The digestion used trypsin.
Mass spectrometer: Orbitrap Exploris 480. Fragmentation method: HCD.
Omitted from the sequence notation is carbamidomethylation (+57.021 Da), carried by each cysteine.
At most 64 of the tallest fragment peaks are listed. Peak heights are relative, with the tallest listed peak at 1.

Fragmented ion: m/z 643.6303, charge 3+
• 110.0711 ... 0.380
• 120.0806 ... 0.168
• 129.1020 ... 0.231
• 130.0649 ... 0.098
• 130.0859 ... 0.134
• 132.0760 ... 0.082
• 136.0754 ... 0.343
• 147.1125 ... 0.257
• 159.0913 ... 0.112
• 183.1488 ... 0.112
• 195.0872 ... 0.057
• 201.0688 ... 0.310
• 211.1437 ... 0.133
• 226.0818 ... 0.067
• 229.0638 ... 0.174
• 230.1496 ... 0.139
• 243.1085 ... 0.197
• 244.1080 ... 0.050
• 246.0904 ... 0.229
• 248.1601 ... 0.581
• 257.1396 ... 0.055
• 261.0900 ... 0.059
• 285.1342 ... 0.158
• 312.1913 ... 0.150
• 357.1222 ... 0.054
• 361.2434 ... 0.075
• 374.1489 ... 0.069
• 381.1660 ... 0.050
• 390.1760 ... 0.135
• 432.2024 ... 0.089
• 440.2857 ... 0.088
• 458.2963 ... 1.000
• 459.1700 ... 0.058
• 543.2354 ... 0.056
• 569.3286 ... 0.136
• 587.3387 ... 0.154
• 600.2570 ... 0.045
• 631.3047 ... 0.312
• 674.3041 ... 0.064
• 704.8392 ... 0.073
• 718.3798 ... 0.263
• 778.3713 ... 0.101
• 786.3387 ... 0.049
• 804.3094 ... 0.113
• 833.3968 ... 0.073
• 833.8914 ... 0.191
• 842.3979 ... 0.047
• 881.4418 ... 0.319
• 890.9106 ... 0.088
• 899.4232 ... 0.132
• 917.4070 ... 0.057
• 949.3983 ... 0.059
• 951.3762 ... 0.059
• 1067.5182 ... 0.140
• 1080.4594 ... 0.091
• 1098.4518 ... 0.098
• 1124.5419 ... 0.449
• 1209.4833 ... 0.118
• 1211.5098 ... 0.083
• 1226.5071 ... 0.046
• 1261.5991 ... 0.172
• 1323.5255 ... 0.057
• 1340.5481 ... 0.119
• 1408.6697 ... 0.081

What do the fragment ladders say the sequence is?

Converting the precursor at m/z 643.6303 (3+) to neutral mass gives 1927.869 Da.

The y-ion series, read from the C-terminus, with a start of 19.018 (water plus a proton):
y1 147.1125: +128.0947 = K
y2 248.1601: +101.0476 = T
y3 361.2434: +113.0833 = L/I
y4 458.2963: +97.0529 = P
y5 587.3387: +129.0424 = E
y6 718.3798: +131.0411 = M
y7 881.4418: +163.0620 = Y
y8 1067.5182: +186.0764 = W
y9 1124.5419: +57.0237 = G
y10 1261.5991: +137.0572 = H
y11 1408.6697: +147.0706 = F
From the final y ion to the whole peptide (MH+): 520.21 = a gap, not read here

b series, read from the N-terminus, beginning at a proton (1.007):
b2 246.0904: +245.0831 = tentatively M + N, order unknown
b3 374.1489: +128.0585 = Q
b? 1211.5098: +837.3609 = a gap, not read here

Joining the ladders at b 374.1489 and y 1408.6697: 147.07 = F

Partial sequence: <245.0831>QFFHGWYMEPLTK. Read L as L or I.

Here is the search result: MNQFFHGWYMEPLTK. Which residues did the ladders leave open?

245.0831 Da is MN, whose residues add up to 245.083.
The whole peptide comes to 1927.875 Da, against 1927.869 measured.

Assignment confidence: firm, 99%
Fragment assignments:
- y4, 458.30
- y2, 248.16
- y9, 1124.54
- immonium H, 110.07
- immonium Y, 136.08
- y7, 881.44
- y10++, 631.30
- y6, 718.38
- y1, 147.11
- y1-H2O, 129.10
- b2, 246.09
- int. NQ, 243.11
- y13-NH3++, 833.89
- b2-NH3, 229.06
- y10, 1261.60
- immonium F, 120.08
- int. FH, 285.13
- y5, 587.34
- int. PLT, 312.19
- y8, 1067.52
- y2-H2O, 230.15
- y5-H2O, 569.33
- int. NQF, 390.18
- y1-NH3, 130.09
- int. PL, 211.14
- y14++, 899.42
- immonium W, 159.09
- int. PL-CO, 183.15
- y12++, 778.37
- int. FFH, 432.20
- y4-H2O, 440.29
- y14-NH3++, 890.91
- b9, 1211.51
- y11, 1408.67
- y3, 361.24
- y13-H2O++, 833.40
- y11++, 704.84
- b3, 374.15
- int. ME, 261.09
- int. HG, 195.09
- int. FH-CO, 257.14
- b3-NH3, 357.12
- int. GW, 244.11
- int. HGW, 381.17
- y13++, 842.40